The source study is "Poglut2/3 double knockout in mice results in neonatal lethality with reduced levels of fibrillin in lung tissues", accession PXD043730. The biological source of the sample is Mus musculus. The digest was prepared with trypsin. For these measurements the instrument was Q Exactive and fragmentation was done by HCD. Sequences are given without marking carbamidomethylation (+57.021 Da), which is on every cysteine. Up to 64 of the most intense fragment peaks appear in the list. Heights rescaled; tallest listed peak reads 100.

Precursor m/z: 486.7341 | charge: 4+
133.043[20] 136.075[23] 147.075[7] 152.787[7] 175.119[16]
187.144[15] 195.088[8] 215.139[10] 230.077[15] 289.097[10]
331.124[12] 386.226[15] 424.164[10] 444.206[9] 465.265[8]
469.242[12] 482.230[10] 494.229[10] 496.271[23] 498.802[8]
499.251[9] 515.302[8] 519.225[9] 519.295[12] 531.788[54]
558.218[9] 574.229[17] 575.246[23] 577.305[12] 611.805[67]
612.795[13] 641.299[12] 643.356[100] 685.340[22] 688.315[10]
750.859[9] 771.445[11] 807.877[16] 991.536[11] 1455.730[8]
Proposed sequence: ITDNMFCAGYKPGEGKR
How sure: 99%
Monoisotopic mass: 1942.9030 Da
Precursor error: +2.2 ppm
Bond coverage: 10 of 16
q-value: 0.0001
Protein: Prothrombin (F2, P00735)
Position in protein: 547-563
Protein's organism: Bos taurus
Marked peaks:
ion	m/z
imm C(cam)	133.043
imm Y	136.075
y1	175.119
a2	187.144
b2	215.139
internal DN	230.077
internal CAG	289.097
internal TDN	331.124
y7^2	386.226
b4	444.206
internal PGEGK	469.242
p-18^4	482.230
y9^2	496.271
y10^2	531.788
b5-17	558.218
b5	575.246
y11^2	611.805
y6	643.356
y12^2	685.340
y13^2	750.859
y7	771.445
y14^2	807.877
y9	991.536